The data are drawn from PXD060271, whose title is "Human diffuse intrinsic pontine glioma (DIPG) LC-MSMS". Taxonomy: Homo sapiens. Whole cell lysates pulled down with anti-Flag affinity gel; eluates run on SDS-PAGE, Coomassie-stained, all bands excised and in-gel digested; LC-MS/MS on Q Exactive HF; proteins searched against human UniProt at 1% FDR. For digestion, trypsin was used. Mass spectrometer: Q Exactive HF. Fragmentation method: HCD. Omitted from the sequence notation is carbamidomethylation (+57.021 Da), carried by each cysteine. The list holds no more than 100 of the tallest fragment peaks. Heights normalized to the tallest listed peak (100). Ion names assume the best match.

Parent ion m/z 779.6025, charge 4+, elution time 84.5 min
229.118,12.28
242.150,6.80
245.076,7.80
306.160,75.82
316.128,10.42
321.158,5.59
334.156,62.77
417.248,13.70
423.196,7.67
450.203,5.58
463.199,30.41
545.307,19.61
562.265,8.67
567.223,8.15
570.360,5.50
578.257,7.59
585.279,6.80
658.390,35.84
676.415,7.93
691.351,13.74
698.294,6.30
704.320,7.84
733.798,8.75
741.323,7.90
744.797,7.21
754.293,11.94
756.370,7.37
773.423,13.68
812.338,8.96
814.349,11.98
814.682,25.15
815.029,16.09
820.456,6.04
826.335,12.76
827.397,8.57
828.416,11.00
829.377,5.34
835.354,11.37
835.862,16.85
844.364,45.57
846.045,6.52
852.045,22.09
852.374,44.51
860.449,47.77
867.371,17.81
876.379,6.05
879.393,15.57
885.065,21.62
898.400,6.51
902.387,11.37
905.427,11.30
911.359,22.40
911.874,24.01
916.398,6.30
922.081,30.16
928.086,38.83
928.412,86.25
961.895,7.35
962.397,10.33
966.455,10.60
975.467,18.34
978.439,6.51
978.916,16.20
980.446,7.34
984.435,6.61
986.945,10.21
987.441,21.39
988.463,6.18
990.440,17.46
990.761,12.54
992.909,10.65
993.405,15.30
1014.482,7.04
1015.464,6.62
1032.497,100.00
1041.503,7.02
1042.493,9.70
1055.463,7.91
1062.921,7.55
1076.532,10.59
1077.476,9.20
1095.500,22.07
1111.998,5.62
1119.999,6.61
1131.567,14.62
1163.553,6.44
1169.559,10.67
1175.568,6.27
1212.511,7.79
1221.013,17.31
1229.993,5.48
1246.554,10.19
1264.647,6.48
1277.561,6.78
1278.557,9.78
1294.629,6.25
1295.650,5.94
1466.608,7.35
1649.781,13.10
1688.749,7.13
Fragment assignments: 417.248 = y(3) +LER, 545.307 = y(4) +Q, 658.390 = y(5) +L, 773.423 = y(6) +D, 860.449 = y(7) +S, 975.467 = y(8) +D, 1032.497 = y(9) +G, 1131.567 = y(10) +V, 1294.629 = y(11) +Y, 1649.781 = y(15), 986.945 = y(18)^2 +GID(k), 1055.463 = y(19)^2 +H, 1119.999 = y(20)^2 +E, 1221.013 = y(22)^2 +SD, 814.349 = y(22)^3, 1277.561 = y(23)^2 +I, 852.045 = y(23)^3, 885.065 = y(24)^3 +V, 928.086 = y(25)^3 +E, 334.156 = b(2) +FW, 463.199 = b(3) +E, 562.265 = b(4) +V, 1466.608 = b(12), 733.798 = b(12)^2, 992.909 = b(17)^2, 1014.482 = y(9)-H2O, 1015.464 = y(9)-NH3, 978.439 = y(18)-NH3^2, 1212.511 = y(22)-NH3^2, 902.387 = b(16)-H2O^2, 306.160 = a(2), 229.118 = int(EV), 242.150 = int(LQ), 245.076 = int(DE), 316.128 = int(WE), 814.682 = y(22)^3+i, 852.374 = y(23)^3+i, 928.412 = y(25)^3+i, 987.441 = y(18)^2+i, 993.405 = b(17)^2+i
Candidate: FWEVISDEHGIDPSGNYVGDSDLQLER plus a potassium ion in place of a proton (+37.956 Da), site not determined (0.90)
Protein match: Tubulin beta-3 chain (TUBB3, Q13509); Location: 20-46; Measured neutral mass: 3114.381 Da